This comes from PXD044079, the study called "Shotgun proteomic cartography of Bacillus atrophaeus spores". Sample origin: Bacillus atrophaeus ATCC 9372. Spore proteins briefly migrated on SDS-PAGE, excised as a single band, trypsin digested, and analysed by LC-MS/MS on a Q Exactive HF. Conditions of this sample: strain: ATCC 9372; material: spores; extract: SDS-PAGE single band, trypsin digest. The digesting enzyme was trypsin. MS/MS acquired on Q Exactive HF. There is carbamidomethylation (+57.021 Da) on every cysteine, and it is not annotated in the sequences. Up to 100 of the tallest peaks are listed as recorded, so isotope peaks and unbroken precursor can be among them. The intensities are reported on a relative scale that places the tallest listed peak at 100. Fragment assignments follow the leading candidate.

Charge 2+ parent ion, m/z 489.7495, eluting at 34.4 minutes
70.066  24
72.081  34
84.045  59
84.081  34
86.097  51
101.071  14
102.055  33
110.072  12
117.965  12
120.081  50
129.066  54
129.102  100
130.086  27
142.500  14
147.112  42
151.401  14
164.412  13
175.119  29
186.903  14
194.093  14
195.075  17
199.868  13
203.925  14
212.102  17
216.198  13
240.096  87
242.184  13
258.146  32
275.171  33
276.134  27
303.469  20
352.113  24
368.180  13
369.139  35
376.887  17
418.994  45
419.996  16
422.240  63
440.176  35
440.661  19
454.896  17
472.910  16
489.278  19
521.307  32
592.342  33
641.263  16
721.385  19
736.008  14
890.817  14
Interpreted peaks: y1 = 147.11, y2 = 275.17, y3 = 422.24, y4 = 521.31, y5 = 592.34, y6 = 721.39, y1-H2O = 129.10, y1-NH3 = 130.09, y2-NH3 = 258.15, b2-H2O = 240.10, b3-H2O = 369.14, b4-H2O = 440.18, a1 = 102.06, int. FQ = 276.13, imm. V = 72.08, imm. E-H2O = 84.05, imm. K-NH3 = 84.08, imm. Q = 101.07, imm. F = 120.08
Possible identities:
1. EQEAVFQK 99%
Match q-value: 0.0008
From protein: Processing protease (BATR1942_06235, A0ABM5LWW2)
Location: 240-247
Protein's organism: Bacillus atrophaeus
Observed mass: 977.484 Da
Order not fixed by the main ion series: E1-Q2